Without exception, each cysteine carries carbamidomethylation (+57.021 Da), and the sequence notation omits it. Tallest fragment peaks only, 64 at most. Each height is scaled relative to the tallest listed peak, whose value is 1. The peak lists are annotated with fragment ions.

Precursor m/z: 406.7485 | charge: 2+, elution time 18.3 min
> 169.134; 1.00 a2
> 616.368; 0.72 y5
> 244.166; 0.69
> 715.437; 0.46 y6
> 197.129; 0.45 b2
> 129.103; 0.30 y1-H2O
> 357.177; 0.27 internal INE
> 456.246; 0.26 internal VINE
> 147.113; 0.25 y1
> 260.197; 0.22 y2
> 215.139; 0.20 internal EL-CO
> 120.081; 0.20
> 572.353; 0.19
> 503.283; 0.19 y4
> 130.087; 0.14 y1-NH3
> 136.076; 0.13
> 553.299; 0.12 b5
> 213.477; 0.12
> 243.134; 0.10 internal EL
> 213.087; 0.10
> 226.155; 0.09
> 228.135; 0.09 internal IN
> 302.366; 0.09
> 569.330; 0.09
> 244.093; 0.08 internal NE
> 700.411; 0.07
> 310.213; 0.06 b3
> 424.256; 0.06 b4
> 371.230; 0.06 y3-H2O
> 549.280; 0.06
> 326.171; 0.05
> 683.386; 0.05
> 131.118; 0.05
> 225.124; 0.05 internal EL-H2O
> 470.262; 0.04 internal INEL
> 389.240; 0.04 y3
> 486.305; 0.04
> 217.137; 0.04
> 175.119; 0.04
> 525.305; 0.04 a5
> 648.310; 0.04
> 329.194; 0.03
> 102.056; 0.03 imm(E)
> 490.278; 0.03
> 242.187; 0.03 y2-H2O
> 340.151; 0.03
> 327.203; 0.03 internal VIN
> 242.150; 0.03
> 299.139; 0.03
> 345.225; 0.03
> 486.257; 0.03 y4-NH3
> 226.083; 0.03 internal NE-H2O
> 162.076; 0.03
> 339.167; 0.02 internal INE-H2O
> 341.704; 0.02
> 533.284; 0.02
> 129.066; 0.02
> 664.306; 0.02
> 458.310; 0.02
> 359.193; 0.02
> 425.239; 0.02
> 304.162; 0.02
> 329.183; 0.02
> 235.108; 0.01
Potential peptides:
#1 PVINELK (confident, 99%)
Modifications: none
Explained intensity: 68%
Cleavages seen: 6 of 6
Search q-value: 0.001
Precursor neutral mass: 811.482 Da
Order not shown by the fragments: none

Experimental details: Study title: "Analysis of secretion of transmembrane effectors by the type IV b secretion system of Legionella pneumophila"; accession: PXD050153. The sample under study is from Legionella pneumophila. Digestion protease: trypsin. Note that the data were acquired on Q Exactive with HCD fragmentation.